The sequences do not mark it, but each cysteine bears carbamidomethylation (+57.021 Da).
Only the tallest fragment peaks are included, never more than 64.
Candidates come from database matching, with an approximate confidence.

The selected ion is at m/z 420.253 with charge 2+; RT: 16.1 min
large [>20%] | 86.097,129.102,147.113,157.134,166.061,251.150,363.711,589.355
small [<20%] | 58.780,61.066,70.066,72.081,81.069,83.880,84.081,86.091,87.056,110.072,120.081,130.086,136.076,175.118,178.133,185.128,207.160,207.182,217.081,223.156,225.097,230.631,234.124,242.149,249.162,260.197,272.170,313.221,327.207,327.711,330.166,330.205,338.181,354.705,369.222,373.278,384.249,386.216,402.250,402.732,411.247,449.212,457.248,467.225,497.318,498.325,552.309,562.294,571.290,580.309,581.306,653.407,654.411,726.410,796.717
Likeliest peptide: IHSEIIK
Match probability: 60%
Next best: IHSEILK (confidence 35%)
The sequence fits with Ile and with Leu.
Fragment ions, assuming the first: 363.711: y6(2+); 86.097: Imm-L/I; 251.150: b2; 147.113: y1; 129.102: y1-H2O; 589.355: y5; 130.086: y1-NH3; 110.072: Imm-H; 580.309: b5; 223.156: a2; 467.225: b4; 84.081: Imm-K-NH3; 354.705: y6-H2O(2+); 411.247: precursor-H2O(2+); 260.197: y2; 330.166: int. SEI; 726.410: y6; 562.294: b5-H2O; 225.097: int. HS; 449.212: b4-H2O; 373.278: y3; 217.081: int. SE; 338.181: b3

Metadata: organism=Psylliodes chrysocephalus. Digested with trypsin. Spectra from Q Exactive, fragmentation method HCD.